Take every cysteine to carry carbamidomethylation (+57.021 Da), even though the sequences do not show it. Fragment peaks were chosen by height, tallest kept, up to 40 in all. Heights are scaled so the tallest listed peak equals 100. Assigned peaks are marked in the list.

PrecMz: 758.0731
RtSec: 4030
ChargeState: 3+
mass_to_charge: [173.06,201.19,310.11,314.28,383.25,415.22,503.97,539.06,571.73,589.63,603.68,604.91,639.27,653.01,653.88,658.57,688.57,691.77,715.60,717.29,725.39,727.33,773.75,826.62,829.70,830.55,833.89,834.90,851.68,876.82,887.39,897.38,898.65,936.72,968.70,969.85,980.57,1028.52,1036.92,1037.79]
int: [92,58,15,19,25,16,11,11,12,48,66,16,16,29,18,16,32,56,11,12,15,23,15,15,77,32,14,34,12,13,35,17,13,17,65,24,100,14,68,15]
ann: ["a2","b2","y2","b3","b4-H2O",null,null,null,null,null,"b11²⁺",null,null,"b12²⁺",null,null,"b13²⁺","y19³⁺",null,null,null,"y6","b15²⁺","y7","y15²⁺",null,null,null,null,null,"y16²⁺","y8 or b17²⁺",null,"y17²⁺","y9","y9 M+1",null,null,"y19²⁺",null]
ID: SIISVDPLKDHVAAVSCGIYK
Estimated confidence: confident, 99%
Could also be: -
Molecular formula: C101H166N26O31S | Monoisotopic mass: 2271.1933 Da | Mass error: +1.8 ppm | Share of listed intensity explained: 63% | Cleavages seen: 11 of 20 | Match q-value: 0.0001 | Source protein: Ribonuclease PH (rph, A9VZR7) | Protein positions: 148-168 | Measured neutral mass: 2271.197 Da | Order not shown by the fragments: S1-I2, P7-H11, S16-I19, Y20-K21

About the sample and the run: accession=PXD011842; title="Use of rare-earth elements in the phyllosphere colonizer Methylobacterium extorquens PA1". Sample organism: Methylorubrum extorquens PA1. Peptides were produced with trypsin as the protease. Peptides were fragmented with HCD and the spectra were recorded on Orbitrap Fusion. Fragments were measured at unit resolution, so match them within 0.5 m/z.